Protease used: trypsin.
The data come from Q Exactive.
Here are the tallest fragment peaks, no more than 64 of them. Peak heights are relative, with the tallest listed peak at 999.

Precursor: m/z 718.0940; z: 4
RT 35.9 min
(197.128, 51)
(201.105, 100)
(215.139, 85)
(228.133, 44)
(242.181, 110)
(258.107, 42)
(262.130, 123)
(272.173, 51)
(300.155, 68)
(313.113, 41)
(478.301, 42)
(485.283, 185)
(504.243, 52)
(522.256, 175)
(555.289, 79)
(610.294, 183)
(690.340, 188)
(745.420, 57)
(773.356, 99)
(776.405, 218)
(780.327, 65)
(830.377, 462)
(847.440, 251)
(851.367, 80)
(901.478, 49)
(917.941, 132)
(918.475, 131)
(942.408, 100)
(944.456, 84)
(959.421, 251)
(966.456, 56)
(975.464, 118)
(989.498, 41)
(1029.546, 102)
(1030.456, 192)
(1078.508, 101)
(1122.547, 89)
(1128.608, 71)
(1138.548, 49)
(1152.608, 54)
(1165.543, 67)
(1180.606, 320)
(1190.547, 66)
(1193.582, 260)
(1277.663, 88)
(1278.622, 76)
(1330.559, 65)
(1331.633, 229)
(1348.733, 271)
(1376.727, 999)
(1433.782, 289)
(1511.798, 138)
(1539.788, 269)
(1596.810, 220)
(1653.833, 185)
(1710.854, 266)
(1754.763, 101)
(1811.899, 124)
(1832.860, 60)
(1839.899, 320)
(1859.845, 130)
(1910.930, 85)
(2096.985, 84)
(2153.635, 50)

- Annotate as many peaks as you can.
  610.294 = y5; 773.356 = y6 +Y; 830.377 = y7 +G; 959.421 = y8 +E; 1030.456 = y9 +A; 1330.559 = y13; 1859.845 = y18; 555.289 = b10²⁺; 1180.606 = b11 +A; 1277.663 = b12 +P; 1376.727 = b13 +V; 1539.788 = b14 +Y; 1596.810 = b15 +G; 1653.833 = b16 +G; 1710.854 = b17 +G; 1839.899 = b18 +E; 1910.930 = b19 +A; 2096.985 = b21 +EG; 1165.543 = b23-NH3²⁺; 1152.608 = a11; 1348.733 = a13; 1511.798 = a14; 1811.899 = a18; 197.128 = internal-PV; 258.107 = internal-GEA

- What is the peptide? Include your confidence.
  REEERAPAAVAPVYGGGEAEGYSNFSR
Reliability: 99%
Likely interfering peptide: LKAFEGVPAPYDK (2+, m/z 717.89): 522.256 = y4; 690.340 = y6; 745.420 = b7; 1122.547 = y10; 1193.582 = y11